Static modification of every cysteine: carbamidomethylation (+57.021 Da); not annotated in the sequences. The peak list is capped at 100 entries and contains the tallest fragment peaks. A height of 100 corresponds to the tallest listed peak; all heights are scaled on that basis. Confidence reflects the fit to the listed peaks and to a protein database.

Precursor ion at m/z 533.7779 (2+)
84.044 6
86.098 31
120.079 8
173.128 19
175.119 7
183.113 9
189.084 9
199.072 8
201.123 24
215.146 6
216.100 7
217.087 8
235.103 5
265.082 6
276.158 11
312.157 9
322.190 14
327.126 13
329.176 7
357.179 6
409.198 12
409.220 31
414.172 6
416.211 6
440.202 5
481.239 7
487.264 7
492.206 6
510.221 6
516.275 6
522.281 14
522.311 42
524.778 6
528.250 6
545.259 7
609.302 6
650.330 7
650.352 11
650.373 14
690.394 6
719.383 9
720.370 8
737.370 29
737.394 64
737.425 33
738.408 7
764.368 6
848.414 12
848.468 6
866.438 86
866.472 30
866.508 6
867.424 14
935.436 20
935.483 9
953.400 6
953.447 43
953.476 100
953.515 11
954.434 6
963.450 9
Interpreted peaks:
y8	953.476
y7	866.438
y6	737.394
y4	522.311
Imm-L/I	86.098
y3	409.220
b2	201.123
a2	173.128
y2	322.190
y7-H2O	848.414
y5	650.352
b3-H2O	312.157
b2-H2O	183.113
y6-H2O	719.383
Imm-F	120.079
y6-NH3	720.370
y1	175.119
internal-SQ	216.100
b5	545.259
Imm-E-H2O	84.044
precursor-H2O++	524.778
Leading candidate: LSESQLSFR
Match probability: 99%
Chemical formula: C46H75N13O16 | Precursor error: -4.0 ppm | Explained intensity: 54% | Backbone bonds with an ion: 8 of 8 | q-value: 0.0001 | Taxon: Homo sapiens | Observed mass: 1065.541 Da | Order not fixed by the main ion series: none

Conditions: The sample material stems from Homo sapiens. Experimental condition: strain: 201B7 induced pluripotent stem cell line (passage 32); material: cell lysate tryptic digest. enzyme=trypsin. Data acquired on TripleTOF 5600.